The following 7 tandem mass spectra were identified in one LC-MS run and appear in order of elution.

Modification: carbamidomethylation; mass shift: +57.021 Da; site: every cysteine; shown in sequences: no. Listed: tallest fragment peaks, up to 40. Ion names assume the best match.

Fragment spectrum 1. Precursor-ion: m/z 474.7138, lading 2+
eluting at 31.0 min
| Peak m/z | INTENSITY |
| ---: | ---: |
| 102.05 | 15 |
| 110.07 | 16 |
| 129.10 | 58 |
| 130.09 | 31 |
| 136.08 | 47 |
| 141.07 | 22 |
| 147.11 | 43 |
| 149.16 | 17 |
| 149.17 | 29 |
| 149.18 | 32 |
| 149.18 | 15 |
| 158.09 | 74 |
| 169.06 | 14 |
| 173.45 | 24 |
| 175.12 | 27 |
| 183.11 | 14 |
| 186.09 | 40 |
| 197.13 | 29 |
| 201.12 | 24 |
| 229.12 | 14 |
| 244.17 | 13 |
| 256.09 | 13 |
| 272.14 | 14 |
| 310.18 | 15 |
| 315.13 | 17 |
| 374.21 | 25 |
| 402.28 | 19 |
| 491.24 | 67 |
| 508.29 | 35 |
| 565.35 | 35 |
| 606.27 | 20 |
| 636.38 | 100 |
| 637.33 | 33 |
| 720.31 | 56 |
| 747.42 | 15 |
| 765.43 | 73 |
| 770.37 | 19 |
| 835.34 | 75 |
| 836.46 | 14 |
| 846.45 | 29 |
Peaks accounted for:
mz,ion
835.34,y7
158.09,y1-NH3
491.24,y4
720.31,y6
175.12,y1
201.12,a2
606.27,y5
229.12,b2
272.14,y2-NH3
Best match: IDNDAMNR (0.99)
Precursor mass error: -0.0 ppm
Cleavages seen: 5 of 7

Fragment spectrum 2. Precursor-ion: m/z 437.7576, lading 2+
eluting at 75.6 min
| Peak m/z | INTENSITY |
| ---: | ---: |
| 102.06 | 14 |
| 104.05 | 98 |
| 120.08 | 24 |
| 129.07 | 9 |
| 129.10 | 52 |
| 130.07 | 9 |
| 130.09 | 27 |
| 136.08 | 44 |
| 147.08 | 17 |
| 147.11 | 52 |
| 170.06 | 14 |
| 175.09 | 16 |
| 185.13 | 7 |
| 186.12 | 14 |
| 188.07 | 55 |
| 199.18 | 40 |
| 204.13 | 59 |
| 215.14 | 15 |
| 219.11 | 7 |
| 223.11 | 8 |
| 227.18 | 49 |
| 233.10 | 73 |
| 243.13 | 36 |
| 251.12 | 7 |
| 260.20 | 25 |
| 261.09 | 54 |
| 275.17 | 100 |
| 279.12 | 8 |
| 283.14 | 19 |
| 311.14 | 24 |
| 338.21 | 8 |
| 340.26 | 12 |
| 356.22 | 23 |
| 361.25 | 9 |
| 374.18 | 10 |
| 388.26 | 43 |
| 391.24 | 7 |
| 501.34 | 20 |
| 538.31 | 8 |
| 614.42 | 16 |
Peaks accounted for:
mz,ion
275.17,y3
104.05,immonium M
233.10,a2
204.13,y2
261.09,b2
129.10,y1-H2O
147.11,y1
227.18,internal-LL
388.26,y4
199.18,internal-LL-CO
243.13,internal-EL
130.09,y1-NH3
356.22,internal-ELL
501.34,y5
614.42,y6
215.14,internal-EL-CO
186.12,y2-H2O
102.06,immonium E
340.26,internal-LLI
374.18,b3
129.07,internal-AG
338.21,internal-ELL-H2O
185.13,internal-IA
Best match: MELLIAGK (0.99)
Precursor mass error: +1.5 ppm
Cleavages seen: 6 of 7

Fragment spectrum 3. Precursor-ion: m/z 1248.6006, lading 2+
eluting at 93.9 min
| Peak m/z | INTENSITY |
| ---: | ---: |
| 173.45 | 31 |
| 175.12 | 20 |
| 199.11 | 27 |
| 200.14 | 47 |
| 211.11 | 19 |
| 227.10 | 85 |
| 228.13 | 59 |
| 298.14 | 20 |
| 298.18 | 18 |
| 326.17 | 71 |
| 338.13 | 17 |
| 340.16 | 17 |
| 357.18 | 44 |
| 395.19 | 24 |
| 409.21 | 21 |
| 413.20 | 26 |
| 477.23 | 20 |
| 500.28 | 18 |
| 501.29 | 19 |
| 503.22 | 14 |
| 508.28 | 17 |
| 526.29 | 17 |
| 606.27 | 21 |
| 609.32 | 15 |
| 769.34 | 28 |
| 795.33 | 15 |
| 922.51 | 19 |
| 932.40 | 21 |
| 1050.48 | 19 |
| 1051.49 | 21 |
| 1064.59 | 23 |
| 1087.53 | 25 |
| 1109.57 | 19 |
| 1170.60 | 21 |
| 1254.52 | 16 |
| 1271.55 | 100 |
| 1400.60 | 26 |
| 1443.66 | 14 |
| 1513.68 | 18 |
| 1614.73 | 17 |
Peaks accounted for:
mz,ion
1271.55,y10
326.17,internal-PEV
228.13,b2
200.14,a2
357.18,b3
769.34,y6
1400.60,y11
413.20,internal-PEVS
932.40,y7
606.27,y5
477.23,y4
211.11,b2-NH3
1513.68,y12
340.16,internal-PNQ
1614.73,y13
526.29,internal-PEVSL
1254.52,y10-NH3
795.33,internal-PNQYYE
503.22,internal-PNQY
Best match: NLEPEVSLTLEPNQYYENSEK (0.90)
Precursor mass error: +6.5 ppm
Cleavages seen: 10 of 20

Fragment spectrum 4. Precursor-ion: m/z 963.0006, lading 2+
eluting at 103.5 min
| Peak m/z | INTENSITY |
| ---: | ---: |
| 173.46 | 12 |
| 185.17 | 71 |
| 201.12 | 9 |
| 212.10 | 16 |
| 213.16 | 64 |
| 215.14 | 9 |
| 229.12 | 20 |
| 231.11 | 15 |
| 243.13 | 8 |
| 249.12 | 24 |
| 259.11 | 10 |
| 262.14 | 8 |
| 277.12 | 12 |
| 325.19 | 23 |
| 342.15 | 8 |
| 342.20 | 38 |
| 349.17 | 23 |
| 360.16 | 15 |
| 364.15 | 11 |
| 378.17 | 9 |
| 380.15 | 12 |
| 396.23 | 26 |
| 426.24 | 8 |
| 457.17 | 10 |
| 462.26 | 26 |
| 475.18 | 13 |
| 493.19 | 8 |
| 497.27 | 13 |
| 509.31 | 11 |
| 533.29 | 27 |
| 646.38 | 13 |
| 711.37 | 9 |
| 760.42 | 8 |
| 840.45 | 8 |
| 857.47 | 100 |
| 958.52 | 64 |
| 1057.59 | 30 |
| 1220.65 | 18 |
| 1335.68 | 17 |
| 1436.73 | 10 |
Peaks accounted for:
mz,ion
857.47,y8
185.17,a2
958.52,y9
213.16,b2
342.20,b3
1057.59,y10
533.29,y5
462.26,y4
396.23,internal-PNLA
249.12,internal-FT
325.19,internal-PNL
349.17,y3
229.12,internal-VE
1220.65,y11
1335.68,y12
212.10,internal-PN
231.11,internal-FT-H2O
360.16,internal-EFT-H2O
646.38,y6
277.12,internal-EF
380.15,internal-TDY
509.31,internal-PNLAL
364.15,internal-FTD
1436.73,y13
259.11,internal-EF-H2O
201.12,internal-VT
378.17,internal-EFT
426.24,internal-TPNL
840.45,y8-NH3
262.14,y2
493.19,internal-EFTD
760.42,y7
Best match: IVEFTDYVTPNLALSDK (0.99)
Precursor mass error: +1.9 ppm
Cleavages seen: 14 of 16

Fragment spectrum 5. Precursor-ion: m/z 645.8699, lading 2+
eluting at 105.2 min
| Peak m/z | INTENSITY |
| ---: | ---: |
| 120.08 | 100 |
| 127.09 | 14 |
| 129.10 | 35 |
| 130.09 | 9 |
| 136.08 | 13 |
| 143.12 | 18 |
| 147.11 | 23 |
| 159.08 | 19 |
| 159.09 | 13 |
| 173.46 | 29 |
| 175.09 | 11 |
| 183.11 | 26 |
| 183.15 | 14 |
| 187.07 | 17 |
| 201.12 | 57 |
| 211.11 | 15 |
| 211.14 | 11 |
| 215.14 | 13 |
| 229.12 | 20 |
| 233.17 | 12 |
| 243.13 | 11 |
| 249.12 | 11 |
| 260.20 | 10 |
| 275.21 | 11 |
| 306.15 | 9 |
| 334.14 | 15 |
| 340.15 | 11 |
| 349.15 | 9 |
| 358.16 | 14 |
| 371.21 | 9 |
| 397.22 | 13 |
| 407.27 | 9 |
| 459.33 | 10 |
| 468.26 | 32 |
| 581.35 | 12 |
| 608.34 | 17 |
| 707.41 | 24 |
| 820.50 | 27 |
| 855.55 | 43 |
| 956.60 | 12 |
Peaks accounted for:
mz,ion
120.08,immonium F
201.12,a2
129.10,y1-H2O
820.50,y7
707.41,y6
147.11,y1
229.12,b2
608.34,y5
211.11,b2-H2O
358.16,b3
215.14,internal-EI-CO
581.35,y10++
340.15,b3-H2O
243.13,internal-EI
260.20,y2
349.15,internal-NSF
130.09,y1-NH3
407.27,y3
Best match: EVEIIVNSFLK (0.99)
Precursor mass error: +1.7 ppm
Cleavages seen: 9 of 10

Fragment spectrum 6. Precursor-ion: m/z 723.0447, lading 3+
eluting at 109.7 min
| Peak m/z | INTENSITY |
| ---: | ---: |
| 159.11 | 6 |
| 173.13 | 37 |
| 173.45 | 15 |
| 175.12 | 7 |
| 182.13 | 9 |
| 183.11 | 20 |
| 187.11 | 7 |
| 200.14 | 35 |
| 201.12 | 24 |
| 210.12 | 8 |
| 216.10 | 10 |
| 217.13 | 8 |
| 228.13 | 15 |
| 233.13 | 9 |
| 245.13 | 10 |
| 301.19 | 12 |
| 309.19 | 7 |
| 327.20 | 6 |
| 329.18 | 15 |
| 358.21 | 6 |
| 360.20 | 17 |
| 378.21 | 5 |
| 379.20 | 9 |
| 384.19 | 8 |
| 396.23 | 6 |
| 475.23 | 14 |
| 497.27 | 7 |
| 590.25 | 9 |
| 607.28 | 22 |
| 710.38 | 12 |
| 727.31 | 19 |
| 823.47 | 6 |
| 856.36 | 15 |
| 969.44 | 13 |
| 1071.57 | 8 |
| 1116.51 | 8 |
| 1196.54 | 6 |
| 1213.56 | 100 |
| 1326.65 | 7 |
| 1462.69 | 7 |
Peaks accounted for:
mz,ion
1213.56,y10
200.14,a2
607.28,y10++
727.31,y6
360.20,y3
228.13,b2
856.36,y7
329.18,internal-SAGL
475.23,y4
969.44,y8
710.38,b8-H2O
216.10,internal-SAG
245.13,internal-PF
590.25,y5
210.12,b2-H2O
217.13,internal-PF-CO
1116.51,y9
309.19,b3-H2O
1326.65,y11
175.12,y1
187.11,internal-VS
396.23,b4-H2O
1196.54,y10-NH3
358.21,internal-IPF
327.20,b3
159.11,internal-VS-CO
823.47,b9-H2O
Best match: QVVSVSAGLIPFLEHDDANR (0.99)
Precursor mass error: +2.5 ppm
Cleavages seen: 12 of 19

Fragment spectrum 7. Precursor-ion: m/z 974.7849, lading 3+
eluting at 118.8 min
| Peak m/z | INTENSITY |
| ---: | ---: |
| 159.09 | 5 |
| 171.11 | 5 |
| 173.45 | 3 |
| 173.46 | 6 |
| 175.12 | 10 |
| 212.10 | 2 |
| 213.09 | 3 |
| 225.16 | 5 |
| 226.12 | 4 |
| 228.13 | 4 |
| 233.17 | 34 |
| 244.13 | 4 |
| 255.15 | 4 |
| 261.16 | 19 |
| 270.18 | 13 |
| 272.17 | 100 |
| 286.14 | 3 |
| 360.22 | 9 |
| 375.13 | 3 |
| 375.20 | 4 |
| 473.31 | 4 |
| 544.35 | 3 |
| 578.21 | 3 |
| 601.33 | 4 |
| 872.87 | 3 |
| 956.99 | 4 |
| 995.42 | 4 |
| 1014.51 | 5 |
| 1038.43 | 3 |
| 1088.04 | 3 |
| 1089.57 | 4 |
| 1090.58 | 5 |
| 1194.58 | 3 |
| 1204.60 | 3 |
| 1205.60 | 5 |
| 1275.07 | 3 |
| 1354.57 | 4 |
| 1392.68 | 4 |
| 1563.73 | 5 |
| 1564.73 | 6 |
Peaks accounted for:
mz,ion
233.17,a2
261.16,b2
360.22,y3
375.20,b3
244.13,y2-NH3
473.31,y4
578.21,internal-PDYSD
544.35,y5
375.13,internal-ENM
1194.58,y10
Best match: FINPDYSDFRNPFDFENMEAIVNK (0.90)
Precursor mass error: -0.1 ppm
Cleavages seen: 6 of 23

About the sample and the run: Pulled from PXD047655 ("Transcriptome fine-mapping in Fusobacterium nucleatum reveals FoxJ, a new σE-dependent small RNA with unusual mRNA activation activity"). The sample under study is from Fusobacterium nucleatum subsp. nucleatum ATCC 23726. The enzyme used for digestion was trypsin. The mass spectrometer used was Orbitrap Fusion, with HCD as the fragmentation method.